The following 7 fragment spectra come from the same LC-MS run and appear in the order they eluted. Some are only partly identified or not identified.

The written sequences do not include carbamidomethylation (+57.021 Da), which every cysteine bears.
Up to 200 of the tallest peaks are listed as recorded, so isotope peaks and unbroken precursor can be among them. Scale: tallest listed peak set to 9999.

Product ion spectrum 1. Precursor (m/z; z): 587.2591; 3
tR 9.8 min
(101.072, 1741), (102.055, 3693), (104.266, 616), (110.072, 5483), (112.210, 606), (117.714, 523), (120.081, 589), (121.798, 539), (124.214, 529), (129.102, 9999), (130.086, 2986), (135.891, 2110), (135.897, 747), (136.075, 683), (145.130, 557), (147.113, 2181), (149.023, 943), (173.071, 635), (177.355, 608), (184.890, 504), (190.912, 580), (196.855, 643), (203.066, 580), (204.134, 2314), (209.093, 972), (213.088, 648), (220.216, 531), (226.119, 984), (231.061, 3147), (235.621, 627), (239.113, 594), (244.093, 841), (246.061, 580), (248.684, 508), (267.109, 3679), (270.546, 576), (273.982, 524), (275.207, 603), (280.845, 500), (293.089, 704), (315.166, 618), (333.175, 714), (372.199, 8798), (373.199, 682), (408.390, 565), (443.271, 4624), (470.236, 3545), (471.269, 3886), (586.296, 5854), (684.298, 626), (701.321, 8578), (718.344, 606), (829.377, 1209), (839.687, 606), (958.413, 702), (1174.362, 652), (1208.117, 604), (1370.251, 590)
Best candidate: CVLPPMDGYPHCEGK (prob. 0.90)
Mass error: +1.5 ppm
Organism: Mus musculus
Peak annotations: imm. E = 102.055 | imm. H = 110.072 | y1-H2O+ = 129.102 | y1-NH3+ = 130.086 | imm. Y = 136.075 | y1+ = 147.113 | y2+ = 204.134 | y3-H2O+ = 315.166 | y3+ = 333.175 | b4+ = 470.236

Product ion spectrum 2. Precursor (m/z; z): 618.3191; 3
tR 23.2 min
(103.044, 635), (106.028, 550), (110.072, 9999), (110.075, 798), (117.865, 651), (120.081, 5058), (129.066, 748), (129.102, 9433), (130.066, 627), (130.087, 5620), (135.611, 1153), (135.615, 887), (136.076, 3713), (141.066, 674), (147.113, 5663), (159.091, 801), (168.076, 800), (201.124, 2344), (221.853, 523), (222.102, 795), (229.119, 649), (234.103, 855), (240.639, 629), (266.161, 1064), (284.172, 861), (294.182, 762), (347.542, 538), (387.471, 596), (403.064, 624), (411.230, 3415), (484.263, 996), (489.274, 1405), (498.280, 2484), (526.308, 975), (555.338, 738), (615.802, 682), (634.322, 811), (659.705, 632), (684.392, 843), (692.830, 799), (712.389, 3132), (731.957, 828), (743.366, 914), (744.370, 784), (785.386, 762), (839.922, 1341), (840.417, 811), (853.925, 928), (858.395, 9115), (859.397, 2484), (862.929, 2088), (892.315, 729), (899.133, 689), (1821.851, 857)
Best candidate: DLQTREDIRNAAWHK (prob. 0.90)
Mass error: +0.8 ppm
Organism: Mus musculus
Peak annotations: imm. H = 110.072 | y1-H2O+ = 129.102 | y1-NH3+ = 130.087 | y1+ = 147.113 | imm. W = 159.091 | a2+ = 201.124 | b2+ = 229.119 | y2-H2O+ = 266.161 | y2+ = 284.172 | y8++ = 498.280 | b6+ = 743.366 | b6+ M+1 = 744.370 | b13++ = 785.386 | b14++ = 853.925 | b7+ = 858.395 | b7+ M+1 = 859.397

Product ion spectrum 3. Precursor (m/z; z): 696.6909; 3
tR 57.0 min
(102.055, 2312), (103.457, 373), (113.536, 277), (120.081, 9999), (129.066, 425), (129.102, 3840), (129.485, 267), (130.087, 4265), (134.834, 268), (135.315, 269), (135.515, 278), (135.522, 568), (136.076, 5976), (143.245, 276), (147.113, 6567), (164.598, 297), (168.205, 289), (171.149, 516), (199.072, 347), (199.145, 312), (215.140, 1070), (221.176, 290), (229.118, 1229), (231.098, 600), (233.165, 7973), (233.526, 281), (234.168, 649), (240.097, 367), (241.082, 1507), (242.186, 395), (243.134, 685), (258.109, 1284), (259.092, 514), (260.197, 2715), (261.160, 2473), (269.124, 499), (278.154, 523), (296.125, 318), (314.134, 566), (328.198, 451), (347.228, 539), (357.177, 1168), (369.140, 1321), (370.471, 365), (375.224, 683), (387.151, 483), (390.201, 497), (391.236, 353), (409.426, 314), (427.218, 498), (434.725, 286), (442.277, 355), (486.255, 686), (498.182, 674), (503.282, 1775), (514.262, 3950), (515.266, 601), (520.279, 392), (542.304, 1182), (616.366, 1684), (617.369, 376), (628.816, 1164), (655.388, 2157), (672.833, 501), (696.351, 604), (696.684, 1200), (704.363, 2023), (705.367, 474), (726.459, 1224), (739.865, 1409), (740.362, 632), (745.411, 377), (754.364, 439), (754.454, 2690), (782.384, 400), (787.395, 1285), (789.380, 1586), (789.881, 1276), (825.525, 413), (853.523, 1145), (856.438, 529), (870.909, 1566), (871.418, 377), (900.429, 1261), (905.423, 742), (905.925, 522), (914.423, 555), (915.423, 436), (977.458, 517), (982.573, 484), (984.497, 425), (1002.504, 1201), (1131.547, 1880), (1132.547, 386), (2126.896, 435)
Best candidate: GRSQLIVVEEGSEPSELMK (prob. 0.99)
Mass error: -2.9 ppm
Organism: Mus musculus
Peak annotations: imm. E = 102.055 | y1-H2O+ = 129.102 | y1-NH3+ = 130.087 | y1+ = 147.113 | y2+ = 278.154 | internal SEP-H2O = 296.125 | internal SEP = 314.134 | b6++ = 328.198 | y3+ = 391.236 | internal PSEL = 427.218 | y4+ = 520.279 | b5+ = 542.304 | b6+ = 655.388 | y6+ = 704.363 | y6+ M+1 = 705.367 | a7+ = 726.459 | b7+ = 754.454 | a8+ = 825.525 | b8+ = 853.523 | y9+ = 977.458 | b9+ = 982.573

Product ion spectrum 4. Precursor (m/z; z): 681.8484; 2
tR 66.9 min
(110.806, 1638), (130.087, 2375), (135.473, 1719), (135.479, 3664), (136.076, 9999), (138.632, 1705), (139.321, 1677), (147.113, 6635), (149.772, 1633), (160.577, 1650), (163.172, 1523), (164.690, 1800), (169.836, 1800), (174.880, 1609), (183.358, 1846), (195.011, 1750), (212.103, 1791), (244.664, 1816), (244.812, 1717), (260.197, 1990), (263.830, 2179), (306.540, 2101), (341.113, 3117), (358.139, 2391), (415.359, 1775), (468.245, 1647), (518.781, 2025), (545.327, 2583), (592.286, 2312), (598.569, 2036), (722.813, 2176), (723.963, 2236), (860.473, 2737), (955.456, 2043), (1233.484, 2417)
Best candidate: NPYQDTVGDLLK (prob. 0.90)
Mass error: -0.3 ppm
Organism: Mus musculus
Peak annotations: y1-NH3+ = 130.087 | imm. Y = 136.076 | y1+ = 147.113 | b2+ = 212.103 | y2+ = 260.197 | b3-NH3+ = 358.139 | y5+ = 545.327 | y8+ = 860.473

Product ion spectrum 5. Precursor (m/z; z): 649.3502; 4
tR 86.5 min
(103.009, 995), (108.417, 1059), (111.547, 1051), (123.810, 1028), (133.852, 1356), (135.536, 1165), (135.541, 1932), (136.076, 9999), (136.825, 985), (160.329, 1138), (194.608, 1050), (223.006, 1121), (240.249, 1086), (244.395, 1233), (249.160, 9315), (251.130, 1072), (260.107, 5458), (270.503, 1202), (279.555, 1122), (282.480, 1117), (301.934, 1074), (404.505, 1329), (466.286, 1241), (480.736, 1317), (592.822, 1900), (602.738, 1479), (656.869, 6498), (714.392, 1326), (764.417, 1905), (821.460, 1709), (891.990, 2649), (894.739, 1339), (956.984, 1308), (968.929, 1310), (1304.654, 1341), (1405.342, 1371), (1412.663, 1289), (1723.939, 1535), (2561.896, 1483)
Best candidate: YIMQYIAAITNPSQRAEIERVK (prob. 0.60)
Peak annotations: imm. Y = 136.076 | a2+ = 249.160 | y11++ = 656.869 | y13++ = 764.417 | y16++ = 891.990

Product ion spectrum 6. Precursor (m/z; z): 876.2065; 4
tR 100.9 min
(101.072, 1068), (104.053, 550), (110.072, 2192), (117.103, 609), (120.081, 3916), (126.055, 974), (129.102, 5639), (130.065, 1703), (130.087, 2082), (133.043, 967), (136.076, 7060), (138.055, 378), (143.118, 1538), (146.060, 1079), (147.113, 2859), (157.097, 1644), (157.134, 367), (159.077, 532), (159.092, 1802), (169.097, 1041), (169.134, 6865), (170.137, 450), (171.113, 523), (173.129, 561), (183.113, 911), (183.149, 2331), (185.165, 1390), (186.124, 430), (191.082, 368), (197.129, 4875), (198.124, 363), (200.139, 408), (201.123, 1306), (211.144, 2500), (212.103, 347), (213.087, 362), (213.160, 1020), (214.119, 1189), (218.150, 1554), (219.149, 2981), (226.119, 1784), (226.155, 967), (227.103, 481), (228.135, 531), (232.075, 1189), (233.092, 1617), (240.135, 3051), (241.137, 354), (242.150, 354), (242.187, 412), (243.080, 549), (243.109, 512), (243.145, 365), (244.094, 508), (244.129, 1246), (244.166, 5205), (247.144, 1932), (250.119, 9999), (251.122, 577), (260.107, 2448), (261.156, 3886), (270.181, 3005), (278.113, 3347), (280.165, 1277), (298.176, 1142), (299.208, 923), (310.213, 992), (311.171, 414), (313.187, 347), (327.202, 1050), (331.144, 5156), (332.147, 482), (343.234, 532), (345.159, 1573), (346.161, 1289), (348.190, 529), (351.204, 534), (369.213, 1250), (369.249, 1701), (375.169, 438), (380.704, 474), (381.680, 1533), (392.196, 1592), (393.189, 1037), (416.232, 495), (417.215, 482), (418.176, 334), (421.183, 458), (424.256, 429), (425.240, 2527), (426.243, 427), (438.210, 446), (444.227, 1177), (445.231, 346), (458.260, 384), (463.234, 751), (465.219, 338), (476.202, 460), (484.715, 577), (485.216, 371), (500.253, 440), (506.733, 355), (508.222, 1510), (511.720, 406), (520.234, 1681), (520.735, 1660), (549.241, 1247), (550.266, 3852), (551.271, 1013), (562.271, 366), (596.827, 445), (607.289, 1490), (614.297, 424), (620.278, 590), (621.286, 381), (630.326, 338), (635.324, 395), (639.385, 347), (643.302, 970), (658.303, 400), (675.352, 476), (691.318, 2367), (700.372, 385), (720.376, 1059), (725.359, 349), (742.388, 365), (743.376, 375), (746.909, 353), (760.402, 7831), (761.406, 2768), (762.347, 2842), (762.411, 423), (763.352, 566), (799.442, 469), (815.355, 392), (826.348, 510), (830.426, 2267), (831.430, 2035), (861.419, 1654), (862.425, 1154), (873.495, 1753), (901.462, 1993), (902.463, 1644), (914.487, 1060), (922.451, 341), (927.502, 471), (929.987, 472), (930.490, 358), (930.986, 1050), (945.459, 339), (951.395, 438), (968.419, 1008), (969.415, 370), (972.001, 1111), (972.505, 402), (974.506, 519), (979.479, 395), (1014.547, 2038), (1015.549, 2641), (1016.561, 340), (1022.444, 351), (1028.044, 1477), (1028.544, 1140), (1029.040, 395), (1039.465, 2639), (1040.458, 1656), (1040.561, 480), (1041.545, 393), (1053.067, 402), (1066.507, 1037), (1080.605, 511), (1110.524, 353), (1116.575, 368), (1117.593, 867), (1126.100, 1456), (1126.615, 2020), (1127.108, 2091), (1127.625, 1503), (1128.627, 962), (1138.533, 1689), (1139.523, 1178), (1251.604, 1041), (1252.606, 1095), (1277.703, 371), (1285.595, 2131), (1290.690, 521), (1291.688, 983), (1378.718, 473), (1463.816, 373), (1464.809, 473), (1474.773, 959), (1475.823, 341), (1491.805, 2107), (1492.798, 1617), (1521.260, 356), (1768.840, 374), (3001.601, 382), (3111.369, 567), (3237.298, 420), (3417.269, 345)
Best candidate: NYPEGHQAAAVLPVLDLAQRQNGWLPISAMNK (prob. 0.90)
Mass error: -0.5 ppm
Organism: Mus musculus
Peak annotations: imm. Q = 101.072 | imm. M = 104.053 | imm. H = 110.072 | y1-H2O+ = 129.102 | y1-NH3+ = 130.087 | imm. Y = 136.076 | y1+ = 147.113 | imm. W = 159.092 | internal AAA = 214.119 | internal AAV = 242.150 | y2-H2O+ = 243.145 | y2-NH3+ = 244.129 | a2+ = 250.119 | a2+ M+1 = 251.122 | y2+ = 261.156 | b2+ = 278.113 | internal PIS-H2O = 280.165 | internal PIS = 298.176 | internal VLP = 310.213 | internal LAQ = 313.187 | internal PISA = 369.213 | b3+ = 375.169 | y7++ = 380.704 | y3+ = 392.196 | internal PEGH = 421.183 | internal PVLD = 425.240 | internal PVLD M+1 = 426.243 | y4+ = 463.234 | b9-NH3++ = 476.202 | b9++ = 484.715 | b9++ M+1 = 485.216 | internal PISAM = 500.253 | b10-NH3++ = 511.720 | b10++ = 520.234 | b10++ M+1 = 520.735 | internal PEGHQ = 549.241 | y5+ = 550.266 | y5+ M+1 = 551.271 | internal PISAMN = 614.297 | internal PEGHQA = 620.278 | internal PEGHQA M+1 = 621.286 | y7-H2O+ = 742.388 | y7-NH3+ = 743.376 | y7+ = 760.402 | y7+ M+1 = 761.406 | y7+ M+2 = 762.411 | b7+ = 826.348 | b9-NH3+ = 951.395 | b9+ = 968.419 | b9+ M+1 = 969.415 | y18++ = 1028.044 | y18++ M+1 = 1028.544 | y18++ M+2 = 1029.040 | b10+ = 1039.465 | y20-NH3++ = 1117.593 | y20++ = 1126.100 | b11+ = 1138.533 | b12+ = 1251.604 | b12+ M+1 = 1252.606

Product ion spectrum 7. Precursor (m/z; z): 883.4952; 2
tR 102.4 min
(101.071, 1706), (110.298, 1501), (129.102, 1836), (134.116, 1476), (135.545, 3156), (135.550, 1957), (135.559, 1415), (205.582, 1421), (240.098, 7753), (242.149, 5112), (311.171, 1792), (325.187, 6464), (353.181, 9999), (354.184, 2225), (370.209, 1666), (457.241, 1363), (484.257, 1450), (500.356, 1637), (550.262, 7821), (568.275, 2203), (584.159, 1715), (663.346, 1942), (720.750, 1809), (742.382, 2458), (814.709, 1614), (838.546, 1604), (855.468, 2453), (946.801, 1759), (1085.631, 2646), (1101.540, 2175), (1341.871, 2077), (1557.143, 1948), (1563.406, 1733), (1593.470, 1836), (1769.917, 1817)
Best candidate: (pyro)-QQIQSIQQSIERLLV (prob. 0.90)
Mass error: +1.4 ppm
Organism: Mus musculus
Peak annotations: imm. Q = 101.071 | b2+ = 240.098 | internal QI = 242.149 | a3+ = 325.187 | b3+ = 353.181 | b3+ M+1 = 354.184 | internal QIQ = 370.209 | internal QIQS = 457.241 | y4+ = 500.356 | b5-H2O+ = 550.262 | b5+ = 568.275 | b6-H2O+ = 663.346 | y9+ = 1085.631

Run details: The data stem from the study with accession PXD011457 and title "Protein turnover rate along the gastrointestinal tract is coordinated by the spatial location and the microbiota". Sample origin: Mus musculus. Epithelial cells were lysed in boiling SDS buffer, digested with LysC by FASP and fractionated by SAX into pH fractions. Mucus samples were prepared by FASP with guanidinium chloride. Analysis was by nanoLC-MS/MS on a Q Exactive. Sample conditions: fraction: SAX fraction pH 3. Fragmentation was done with HCD.